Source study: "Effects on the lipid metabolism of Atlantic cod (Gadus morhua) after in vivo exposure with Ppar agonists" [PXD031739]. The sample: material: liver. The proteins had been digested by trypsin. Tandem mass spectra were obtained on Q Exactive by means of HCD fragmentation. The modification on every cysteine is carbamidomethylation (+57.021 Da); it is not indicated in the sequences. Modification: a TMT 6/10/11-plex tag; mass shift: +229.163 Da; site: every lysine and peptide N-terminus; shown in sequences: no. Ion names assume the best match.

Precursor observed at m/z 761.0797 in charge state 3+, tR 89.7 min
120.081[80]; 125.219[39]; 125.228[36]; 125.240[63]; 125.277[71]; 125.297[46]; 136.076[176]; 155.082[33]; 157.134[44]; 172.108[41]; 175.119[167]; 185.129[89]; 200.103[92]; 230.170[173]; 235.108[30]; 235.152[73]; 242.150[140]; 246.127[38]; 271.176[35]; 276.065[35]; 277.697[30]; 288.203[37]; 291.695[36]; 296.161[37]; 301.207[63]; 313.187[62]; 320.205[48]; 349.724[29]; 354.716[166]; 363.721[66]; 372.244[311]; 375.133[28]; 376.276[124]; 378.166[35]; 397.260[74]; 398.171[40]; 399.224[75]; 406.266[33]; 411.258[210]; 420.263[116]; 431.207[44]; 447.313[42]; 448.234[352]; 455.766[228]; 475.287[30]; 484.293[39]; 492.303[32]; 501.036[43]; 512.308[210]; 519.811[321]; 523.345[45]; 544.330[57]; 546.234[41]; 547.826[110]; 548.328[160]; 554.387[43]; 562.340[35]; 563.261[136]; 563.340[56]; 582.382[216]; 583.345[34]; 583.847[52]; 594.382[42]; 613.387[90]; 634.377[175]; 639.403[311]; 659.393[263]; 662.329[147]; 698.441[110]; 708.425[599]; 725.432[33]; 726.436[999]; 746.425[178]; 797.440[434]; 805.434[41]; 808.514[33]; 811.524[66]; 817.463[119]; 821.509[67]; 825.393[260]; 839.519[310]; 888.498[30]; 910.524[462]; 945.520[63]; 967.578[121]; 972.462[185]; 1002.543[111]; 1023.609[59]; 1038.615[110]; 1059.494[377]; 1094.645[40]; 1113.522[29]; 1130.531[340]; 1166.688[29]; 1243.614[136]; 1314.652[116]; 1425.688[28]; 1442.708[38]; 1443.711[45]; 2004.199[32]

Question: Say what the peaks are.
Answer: 726.436 is b_6, 708.425 is b_6-H2O, 1059.494 is y_8, 448.234 is y_3, 1130.531 is y_9, 639.403 is b_5, 372.244 is b_2, 839.519 is b_7, 825.393 is y_6, 582.382 is b_4, 972.462 is y_7, 136.076 is imm(Y), 230.170 is tag ion, 175.119 is y_1, 662.329 is y_5, 242.150 is internal IQ, 1243.614 is y_10, 563.261 is y_4, 967.578 is b_8, 1314.652 is y_11, 698.441 is a_6, 1038.615 is b_9, 200.103 is internal QA, 185.129 is internal AL, 120.081 is imm(F), 821.509 is b_7-H2O, 811.524 is a_7, 301.207 is b_1, 313.187 is internal IQA, 1443.711 is y_12 M+1, 157.134 is internal AL-CO, 431.207 is y_3-NH3, 554.387 is a_4, 172.108 is internal QA-CO, 546.234 is y_4-NH3, 398.171 is internal SFY, 1442.708 is y_12, 288.203 is y_2, 271.176 is y_2-NH3, 378.166 is internal YVD, 276.065 is internal DC, 235.108 is internal SF, 1425.688 is y_12-NH3, 375.133 is internal VDC

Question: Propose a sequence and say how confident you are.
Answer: AAPLGSIQALASFYVDCIR
Confidence: confident

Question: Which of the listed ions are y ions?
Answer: y1, y2, y3, y4, y5, y6, y7, y8, y9, y10, y11 and y12.

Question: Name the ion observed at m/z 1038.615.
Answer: m/z 1038.615, ion b_9, the first 9 residues (AAPLGSIQA), charge 1+.